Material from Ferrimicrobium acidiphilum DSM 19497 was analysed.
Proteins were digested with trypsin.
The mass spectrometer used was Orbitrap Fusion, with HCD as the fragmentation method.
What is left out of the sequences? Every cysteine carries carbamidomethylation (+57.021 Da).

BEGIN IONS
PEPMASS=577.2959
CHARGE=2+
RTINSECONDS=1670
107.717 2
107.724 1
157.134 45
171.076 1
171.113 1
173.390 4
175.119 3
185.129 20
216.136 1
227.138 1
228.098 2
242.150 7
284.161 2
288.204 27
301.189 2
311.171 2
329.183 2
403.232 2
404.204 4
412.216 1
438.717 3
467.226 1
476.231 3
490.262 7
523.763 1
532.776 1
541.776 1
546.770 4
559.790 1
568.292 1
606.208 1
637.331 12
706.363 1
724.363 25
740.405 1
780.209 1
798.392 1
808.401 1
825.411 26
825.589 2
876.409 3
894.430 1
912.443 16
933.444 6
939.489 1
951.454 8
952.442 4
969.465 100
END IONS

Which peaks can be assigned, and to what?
{"y1": 175.119, "y2": 288.204, "y3": 403.232, "y4": 490.262, "y5": 637.331, "y6": 724.363, "y7": 825.411, "y8": 912.443, "y9": 969.465, "y10++": 541.776, "b2": 185.129, "b3": 242.150, "b4": 329.183, "y7-H2O++": 404.204, "y8-H2O": 894.430, "y9-H2O": 951.454, "y9-NH3": 952.442, "y9-H2O++": 476.231, "y10-H2O++": 532.776, "b4-H2O": 311.171, "b5-H2O": 412.216, "a2": 157.134, "a4": 301.189, "p-H2O++": 568.292, "int(LG)": 171.113}

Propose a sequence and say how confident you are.
1. ALGSTSFSDIR (99%)